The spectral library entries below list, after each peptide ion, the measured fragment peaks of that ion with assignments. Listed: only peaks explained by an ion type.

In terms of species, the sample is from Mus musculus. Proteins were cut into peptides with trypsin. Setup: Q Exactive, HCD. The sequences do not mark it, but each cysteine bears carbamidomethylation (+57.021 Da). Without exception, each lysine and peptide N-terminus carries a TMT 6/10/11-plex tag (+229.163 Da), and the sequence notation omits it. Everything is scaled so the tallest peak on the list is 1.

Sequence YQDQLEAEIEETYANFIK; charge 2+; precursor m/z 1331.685
102.055,0.03 = E immonium / 120.081,0.02 = F immonium / 136.076,0.10 = Y immonium / 201.087,0.05 = EA internal / 215.139,0.02 = LE-CO internal / 230.170,1.00 = cleaved tag / 241.082,0.03 = EE-H2O internal / 243.134,0.05 = LE internal
244.093,0.04 = QD internal / 259.092,0.02 = EE internal / 314.171,0.01 = LEA internal / 365.238,0.17 = a1 / 372.151,0.01 = QDQ internal / 376.276,0.64 = y1 / 393.233,0.29 = b1 / 489.360,0.28 = y2
493.298,0.08 = a2 / 521.292,0.18 = b2 / 636.318,0.83 = b3 / 636.427,0.16 = y3 / 733.445,0.03 = y4-NH3 / 736.383,0.08 = a4 / 750.470,0.13 = y4 / 764.377,0.32 = b4
821.507,0.11 = y5 / 849.464,0.08 = a5 / 877.461,0.20 = b5 / 978.506,0.01 = a6 / 984.567,0.04 = y6 / 1006.503,0.23 = b6 / 1077.542,0.08 = b7 / 1085.615,0.04 = y7
1206.583,0.14 = b8 / 1214.661,0.03 = y8 / 1319.673,0.06 = b9 / 1448.697,0.01 = b10 / 1456.778,0.02 = y10
Estimated probability: 99%

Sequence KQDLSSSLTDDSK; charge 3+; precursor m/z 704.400
230.171,0.67 = cleaved tag / 294.218,0.05 = b1++ / 358.247,0.04 = b2++ / 376.276,0.23 = y1 / 415.761,1.00 = b3++ / 463.309,0.53 = y2 / 472.302,0.11 = b4++ / 515.820,0.15 = b5++
550.330,0.07 = b6-H2O++ / 559.334,0.10 = b6++ / 578.336,0.22 = y3 / 587.430,0.05 = b1 / 593.846,0.20 = b7-H2O++ / 602.852,0.15 = b7++ / 650.389,0.05 = b8-H2O++ / 650.889,0.06 = b8-H2O++ isotope
659.396,0.04 = b8++ / 693.361,0.11 = y4 / 698.729,0.05 = parent-NH3+++ / 767.431,0.05 = b10++ / 767.933,0.05 = b10++ isotope / 794.410,0.19 = y5 / 824.945,0.05 = b11++ / 830.514,0.08 = b3
907.490,0.05 = y6 / 994.529,0.04 = y7 / 1168.583,0.03 = y9 / 1281.674,0.04 = y10
Estimated probability: 99%

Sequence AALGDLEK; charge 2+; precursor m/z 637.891
102.056,0.02 = E immonium / 230.170,1.00 = cleaved tag / 273.213,0.19 = a1 / 286.140,0.02 = LGD internal / 301.208,0.34 = b1 / 344.250,0.12 = a2 / 372.245,0.38 = b2 / 376.276,0.35 = y1
457.335,0.05 = a3 / 485.330,0.15 = b3 / 487.309,0.02 = y2-H2O / 505.319,0.09 = y2 / 542.351,0.06 = b4 / 618.403,0.31 = y3 / 628.885,0.02 = parent-H2O++ / 657.378,0.43 = b5
733.433,0.03 = y4 / 770.461,0.05 = b6 / 790.452,0.12 = y5 / 899.505,0.09 = b7 / 903.537,0.08 = y6 / 974.573,0.09 = y7
Estimated probability: 99%